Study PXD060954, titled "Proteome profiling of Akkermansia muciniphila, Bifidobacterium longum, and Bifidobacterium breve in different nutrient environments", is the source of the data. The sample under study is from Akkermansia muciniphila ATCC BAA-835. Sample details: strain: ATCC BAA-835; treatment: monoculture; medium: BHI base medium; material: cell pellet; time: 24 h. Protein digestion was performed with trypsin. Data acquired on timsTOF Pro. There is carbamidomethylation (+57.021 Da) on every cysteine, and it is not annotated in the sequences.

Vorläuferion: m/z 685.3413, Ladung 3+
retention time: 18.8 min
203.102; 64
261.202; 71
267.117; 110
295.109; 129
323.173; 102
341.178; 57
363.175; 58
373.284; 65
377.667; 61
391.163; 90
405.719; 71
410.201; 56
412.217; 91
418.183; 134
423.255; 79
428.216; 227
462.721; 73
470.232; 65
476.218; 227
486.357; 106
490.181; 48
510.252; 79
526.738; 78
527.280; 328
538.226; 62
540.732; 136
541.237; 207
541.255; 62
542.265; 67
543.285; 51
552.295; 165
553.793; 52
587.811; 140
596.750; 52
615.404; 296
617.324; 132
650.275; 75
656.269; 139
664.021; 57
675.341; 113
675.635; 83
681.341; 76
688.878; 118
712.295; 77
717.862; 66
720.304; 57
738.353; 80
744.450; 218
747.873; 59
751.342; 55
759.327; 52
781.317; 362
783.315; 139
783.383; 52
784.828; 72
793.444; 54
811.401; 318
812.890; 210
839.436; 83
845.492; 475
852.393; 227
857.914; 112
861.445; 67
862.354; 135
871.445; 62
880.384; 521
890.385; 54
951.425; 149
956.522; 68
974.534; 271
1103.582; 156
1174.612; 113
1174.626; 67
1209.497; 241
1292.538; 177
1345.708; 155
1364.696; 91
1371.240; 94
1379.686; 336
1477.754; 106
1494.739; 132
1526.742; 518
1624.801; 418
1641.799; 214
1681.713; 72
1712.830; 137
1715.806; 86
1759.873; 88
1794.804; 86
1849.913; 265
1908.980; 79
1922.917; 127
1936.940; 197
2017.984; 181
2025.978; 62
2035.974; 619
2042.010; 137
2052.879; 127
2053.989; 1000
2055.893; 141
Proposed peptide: MYKDDQVAEETEEIILK [90%]
Formula: C89H144N20O33S
Monoisotopic mass: 2052.9925 Da
Error: +4.6 ppm
Bond coverage: 12 of 16
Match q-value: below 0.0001
Protein match: HlyD family efflux transporter periplasmic adaptor subunit (Amuc_0694, B2UPZ6)
Measured neutral mass: 2053.002 Da
Peak annotations:
b3-H2O(2+): 203.102
a2: 267.117
b2: 295.109
y3: 373.284
b6(2+): 391.163
y7(2+): 423.255
b8(2+): 476.218
y4: 486.357
b4: 538.226
b9(2+): 540.732
y9-H2O(2+): 543.285
y9(2+): 552.295
y10(2+): 587.811
b10-NH3(2+): 596.750
y5: 615.404
b12(2+): 720.304
y6: 744.450
b6: 781.317
b13(2+): 784.828
y7: 845.492
a7: 852.393
y15-H2O(2+): 871.445
b7: 880.384
b8: 951.425
y8-H2O: 956.522
y8: 974.534
y9: 1103.582
y10: 1174.626
b10: 1209.497
b11-H2O: 1292.538
b14: 1681.713
y15: 1759.873
b15: 1794.804
p: 2053.989